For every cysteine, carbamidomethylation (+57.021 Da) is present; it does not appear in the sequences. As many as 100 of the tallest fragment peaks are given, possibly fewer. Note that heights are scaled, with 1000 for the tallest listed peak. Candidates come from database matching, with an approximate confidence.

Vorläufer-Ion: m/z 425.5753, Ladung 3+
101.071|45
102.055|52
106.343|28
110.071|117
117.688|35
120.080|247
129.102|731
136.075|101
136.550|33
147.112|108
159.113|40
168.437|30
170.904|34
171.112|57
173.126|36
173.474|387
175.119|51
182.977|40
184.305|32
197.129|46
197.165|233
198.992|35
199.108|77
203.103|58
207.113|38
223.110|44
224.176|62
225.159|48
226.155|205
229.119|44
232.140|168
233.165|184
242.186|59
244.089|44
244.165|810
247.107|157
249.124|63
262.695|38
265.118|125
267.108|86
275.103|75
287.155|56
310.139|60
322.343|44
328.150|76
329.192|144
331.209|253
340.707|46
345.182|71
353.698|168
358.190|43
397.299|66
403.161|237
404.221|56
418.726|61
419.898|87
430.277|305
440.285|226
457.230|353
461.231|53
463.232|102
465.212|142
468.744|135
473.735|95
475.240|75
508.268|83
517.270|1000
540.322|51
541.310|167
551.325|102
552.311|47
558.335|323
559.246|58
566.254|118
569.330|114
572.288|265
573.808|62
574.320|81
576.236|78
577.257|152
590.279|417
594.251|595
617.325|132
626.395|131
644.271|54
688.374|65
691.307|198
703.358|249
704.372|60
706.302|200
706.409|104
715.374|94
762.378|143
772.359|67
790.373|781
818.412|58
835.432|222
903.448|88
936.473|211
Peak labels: y1 +K (147.112); y2 +P (244.165); y8 (936.473); y8²⁺ (468.744); y9²⁺ +P (517.270); y10²⁺ +I (573.808); b2 +KI (242.186); b4 +PT (440.285); b5 +E (569.330); b6²⁺ +H (353.698); b7 +E (835.432); y1-H2O (129.102); y2-H2O (226.155); y9-H2O²⁺ (508.268); b2-H2O (224.176); b2-NH3 (225.159); b5-H2O (551.325); b5-NH3 (552.311); b6-H2O (688.374); b6-NH3²⁺ (345.182); b7-NH3 (818.412); p-NH3³⁺ (419.898); int. PTE-H2O (310.139); int. PTE (328.150); int. HEPV (463.232); int. PTEHE (594.251); int. PTEHEP (691.307); imm. E (102.055); imm. H (110.071)
Peptide: KIPTEHEPVPK [0.99]
Mods: none | Monoisotopic mass: 1273.7030 Da | Explained intensity: 41% | Protein match: 60S ribosomal protein L20 (rpl20Aa, B6K219) | Protein positions: 12-22

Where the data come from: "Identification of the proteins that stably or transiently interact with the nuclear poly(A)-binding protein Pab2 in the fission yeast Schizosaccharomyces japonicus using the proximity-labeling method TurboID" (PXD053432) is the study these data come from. Organism(s): Schizosaccharomyces japonicus. Cells lysed in RIPA buffer; biotinylated proteins captured on streptavidin beads, trypsin-digested, desalted on SOLAµ plates; label-free nanoLC-MS/MS (Easy-nLC 1200, 60-min C18 gradient) on Orbitrap Fusion; MaxQuant search. Sample conditions: material: vegetative cells; genotype: Pab2-TurboID fusion; treatment: bait: Pab2-TurboID proximity labeling; extract: streptavidin enrichment of biotinylated proteins. Proteins were subjected to digestion with trypsin. The instrument was Orbitrap Fusion, and the fragmentation method was HCD.